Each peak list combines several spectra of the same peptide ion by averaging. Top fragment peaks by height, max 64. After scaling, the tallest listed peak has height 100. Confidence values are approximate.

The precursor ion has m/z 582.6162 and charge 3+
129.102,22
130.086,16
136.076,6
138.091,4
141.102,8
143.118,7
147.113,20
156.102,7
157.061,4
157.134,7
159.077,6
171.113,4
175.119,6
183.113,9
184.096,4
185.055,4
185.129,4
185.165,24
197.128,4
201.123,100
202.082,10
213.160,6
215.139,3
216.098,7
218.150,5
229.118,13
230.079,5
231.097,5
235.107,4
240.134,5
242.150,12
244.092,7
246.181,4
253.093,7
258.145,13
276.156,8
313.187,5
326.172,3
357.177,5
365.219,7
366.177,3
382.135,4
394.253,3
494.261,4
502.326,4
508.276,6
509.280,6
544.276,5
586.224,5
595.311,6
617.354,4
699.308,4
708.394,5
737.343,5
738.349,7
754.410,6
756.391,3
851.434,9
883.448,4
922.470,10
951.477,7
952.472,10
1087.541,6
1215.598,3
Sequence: DLSNTGAGFEHDLIEK
Estimated probability: 99%
PTMs: none | Chemical formula: C75H116N20O28 | Theoretical neutral mass: 1744.8268 Da | Cleavages seen: 9 of 15
Annotated peaks:
129.102 → y1-H2O
130.086 → y1-NH3
147.113 → y1
201.123 → a2
229.118 → b2
258.145 → y2-H2O
276.156 → y2
366.177 → internal-HDL
382.135 → internal-EHD
502.326 → y4
544.276 → y9^2
617.354 → y5
754.410 → y6
883.448 → y7
1087.541 → y9
1215.598 → y11

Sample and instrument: Sample origin: Escherichia coli. Fragmentation = HCD.